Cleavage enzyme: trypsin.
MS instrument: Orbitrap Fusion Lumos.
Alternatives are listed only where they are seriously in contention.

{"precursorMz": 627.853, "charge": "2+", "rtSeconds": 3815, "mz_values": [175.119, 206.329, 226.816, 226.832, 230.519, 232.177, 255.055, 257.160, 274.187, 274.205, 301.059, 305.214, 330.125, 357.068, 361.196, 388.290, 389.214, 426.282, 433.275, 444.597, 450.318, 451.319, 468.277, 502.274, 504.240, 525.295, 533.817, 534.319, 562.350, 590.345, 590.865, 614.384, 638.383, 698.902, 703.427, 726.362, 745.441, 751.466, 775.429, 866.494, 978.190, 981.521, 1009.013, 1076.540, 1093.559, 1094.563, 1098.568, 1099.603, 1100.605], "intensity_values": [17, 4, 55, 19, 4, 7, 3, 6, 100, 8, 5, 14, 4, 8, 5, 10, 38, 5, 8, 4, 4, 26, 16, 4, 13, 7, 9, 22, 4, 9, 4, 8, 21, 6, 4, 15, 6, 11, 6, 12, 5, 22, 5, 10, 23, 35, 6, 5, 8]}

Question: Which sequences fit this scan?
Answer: [TMTpro]-YGLLN[Deamidated]DVR 0.99

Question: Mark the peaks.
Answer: y1 at 175.119, y2-NH3 at 257.160, y2 at 274.187, intact tag at 305.214, y3 at 389.214, b1 at 468.277, y4 at 504.240, b2 at 525.295, b3 at 638.383, b4 at 751.466, b5 at 866.494, b6 at 981.521

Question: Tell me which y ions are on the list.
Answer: y1, y2, y3 and y4.